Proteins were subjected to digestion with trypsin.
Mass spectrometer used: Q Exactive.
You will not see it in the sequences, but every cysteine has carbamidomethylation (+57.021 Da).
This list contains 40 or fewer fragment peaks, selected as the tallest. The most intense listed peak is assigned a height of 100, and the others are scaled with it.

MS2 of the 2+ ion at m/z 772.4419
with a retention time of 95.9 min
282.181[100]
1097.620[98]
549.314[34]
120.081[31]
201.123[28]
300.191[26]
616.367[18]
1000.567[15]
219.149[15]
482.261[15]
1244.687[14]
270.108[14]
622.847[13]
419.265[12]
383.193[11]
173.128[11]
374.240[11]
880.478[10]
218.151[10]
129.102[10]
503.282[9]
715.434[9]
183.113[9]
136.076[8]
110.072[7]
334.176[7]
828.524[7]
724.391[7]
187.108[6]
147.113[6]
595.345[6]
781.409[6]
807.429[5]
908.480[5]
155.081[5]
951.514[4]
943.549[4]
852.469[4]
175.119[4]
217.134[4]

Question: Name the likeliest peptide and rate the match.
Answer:
1) LSVFPGDLVLEGVAK (firm)

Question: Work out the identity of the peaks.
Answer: 147.113 is y1 | 218.151 is y2 | 374.240 is y4 | 503.282 is y5 | 616.367 is y6 | 715.434 is y7 | 828.524 is y8 | 943.549 is y9 | 1000.567 is y10 | 1097.620 is y11 | 549.314 is y11(2+) | 1244.687 is y12 | 622.847 is y12(2+) | 201.123 is b2 | 300.191 is b3 | 129.102 is y1-H2O | 183.113 is b2-H2O | 282.181 is b3-H2O | 173.128 is a2 | 155.081 is int(PG) | 187.108 is int(SV) | 270.108 is int(PGD) | 334.176 is int(SVF) | 383.193 is int(PGDL) | 482.261 is int(PGDLV) | 595.345 is int(PGDLVL) | 120.081 is imm(F)

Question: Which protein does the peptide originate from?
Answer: Response regulator (MXAN_4438, Q1D414), residues 350 to 364.

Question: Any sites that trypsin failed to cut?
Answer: None present.

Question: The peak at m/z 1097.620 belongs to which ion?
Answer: What appears at m/z 1097.620 is y11, namely the last 11 residues (PGDLVLEGVAK), charge 1+.

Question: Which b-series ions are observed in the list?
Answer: b2 and b3.